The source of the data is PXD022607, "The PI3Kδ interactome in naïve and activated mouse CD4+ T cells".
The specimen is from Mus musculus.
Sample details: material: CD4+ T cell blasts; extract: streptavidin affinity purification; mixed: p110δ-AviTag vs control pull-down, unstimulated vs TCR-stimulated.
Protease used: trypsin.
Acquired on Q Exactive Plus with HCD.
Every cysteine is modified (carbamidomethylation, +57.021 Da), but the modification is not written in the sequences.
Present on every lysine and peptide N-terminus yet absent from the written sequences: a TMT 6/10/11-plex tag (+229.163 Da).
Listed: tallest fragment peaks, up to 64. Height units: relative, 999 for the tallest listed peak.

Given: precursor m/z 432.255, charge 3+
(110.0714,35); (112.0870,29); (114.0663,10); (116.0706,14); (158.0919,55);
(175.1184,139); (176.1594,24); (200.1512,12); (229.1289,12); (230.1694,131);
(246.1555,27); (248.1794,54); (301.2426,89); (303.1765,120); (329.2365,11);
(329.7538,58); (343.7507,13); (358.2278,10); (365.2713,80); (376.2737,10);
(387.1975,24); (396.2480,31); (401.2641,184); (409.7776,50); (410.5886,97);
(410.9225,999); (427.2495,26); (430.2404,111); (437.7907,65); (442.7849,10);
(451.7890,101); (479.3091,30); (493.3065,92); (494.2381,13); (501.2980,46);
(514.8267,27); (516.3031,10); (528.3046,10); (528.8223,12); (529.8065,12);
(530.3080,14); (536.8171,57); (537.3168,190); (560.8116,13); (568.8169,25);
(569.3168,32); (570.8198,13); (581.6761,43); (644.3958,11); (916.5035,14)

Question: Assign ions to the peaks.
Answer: 112.0870: imm(R-NH3); 158.0919: y1-NH3; 175.1184: y1; 229.1289: y2-NH3; 230.1694: cleaved tag; 246.1555: y2; 301.2426: a1; 329.2365: b1; 343.7507: b2 2+; 401.2641: b3 2+; 410.9225: prec-CH4SO 3+; 430.2404: y4-CH4SO; 442.7849: b4-H2O 2+; 451.7890: b4 2+; 494.2381: y4; 516.3031: b5-H2O 2+

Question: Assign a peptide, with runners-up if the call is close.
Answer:
  VKDTM[+15.9949]AR (confidence 99%)

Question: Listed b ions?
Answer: b1, b2, b3 and b4.

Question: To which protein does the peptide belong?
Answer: Structural maintenance of chromosomes protein 3 (Smc3, Q9CW03), residues 873 to 879.

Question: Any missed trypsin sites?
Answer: 1, on the C-terminal side of K2.

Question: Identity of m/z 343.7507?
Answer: mz=343.7507; ion=b2 2+; description=the first 2 residues (VK), charge 2+